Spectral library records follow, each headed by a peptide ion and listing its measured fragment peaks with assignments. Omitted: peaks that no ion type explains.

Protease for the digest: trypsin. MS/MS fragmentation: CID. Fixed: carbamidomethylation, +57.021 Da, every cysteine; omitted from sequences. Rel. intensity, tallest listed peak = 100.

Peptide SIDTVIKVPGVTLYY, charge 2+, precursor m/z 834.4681
70.064 14 P immonium
72.080 24 V immonium
86.096 94 L/I immonium
136.074 97 Y immonium
173.126 22 a2
201.123 28 b2
345.144 100 y2
378.203 28 internal TLY
399.183 21 b4-H2O
417.195 20 b4
458.225 17 y3
498.252 27 b5-H2O
516.266 33 b5
559.275 25 y4
596.849 33 b12-H2O(2+)
629.351 12 b6
631.343 14 internal PGVTLY
653.384 22 b13-H2O(2+)
662.395 22 b13(2+)
743.925 33 b14(2+)
812.417 62 y7
856.511 51 b8
1039.579 14 y9
1109.658 12 b11
1152.664 39 y10
1323.788 39 b13
Confidence: 0.99

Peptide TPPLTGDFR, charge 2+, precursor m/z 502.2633
70.064 5 P immonium
86.096 100 L/I immonium
171.113 17 a2
175.117 13 y1
199.108 17 b2
322.185 26 y2
403.217 9 y7(2+)
451.738 26 y8(2+)
493.264 4 precursor-H2O(2+)
494.236 53 y4
805.422 23 y7
Confidence: 0.95